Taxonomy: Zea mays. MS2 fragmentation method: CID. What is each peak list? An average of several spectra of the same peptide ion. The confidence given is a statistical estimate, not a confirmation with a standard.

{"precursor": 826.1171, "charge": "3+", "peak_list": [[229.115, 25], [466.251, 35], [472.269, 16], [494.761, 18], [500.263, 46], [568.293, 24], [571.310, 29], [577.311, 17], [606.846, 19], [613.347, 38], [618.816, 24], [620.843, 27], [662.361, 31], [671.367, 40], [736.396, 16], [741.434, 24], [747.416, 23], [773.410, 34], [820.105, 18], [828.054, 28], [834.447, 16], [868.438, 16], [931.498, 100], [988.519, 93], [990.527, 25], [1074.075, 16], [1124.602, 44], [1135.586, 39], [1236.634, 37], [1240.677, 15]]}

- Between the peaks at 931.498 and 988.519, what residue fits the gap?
  The residue mass of glycine (G) is 57.021, which matches the gap of 57.021.

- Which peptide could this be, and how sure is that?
  VETGIIKPGM(+15.99)VVTFGPSGLTTEVK (almost certain, 99%)

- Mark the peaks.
  y5 at 577.31; y7 +GL at 747.42; y8 +S at 834.45; y9 +P at 931.50; y9 2+ at 466.25; y10 +G at 988.52; y10 2+ at 494.76; y11 +F at 1135.59; y11 2+ at 568.29; y12 +T at 1236.63; y12 2+ at 618.82; y17 2+ at 868.44; y21 2+ at 1074.08; y22 2+ +T at 1124.60; b2 +VE at 229.12; b5 +TGI at 500.26; b6 +I at 613.35; b7 +K at 741.43; b11 2+ at 571.31; b12 +V at 1240.68; b12 2+ at 620.84; b13 2+ +T at 671.37; b15 2+ +FG at 773.41; b13-H2O 2+ at 662.36; a5 at 472.27; prec-H2O 3+ at 820.11

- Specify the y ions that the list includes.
  y5, y7, y8, y9, y10, y11, y12, y17, y21 and y22.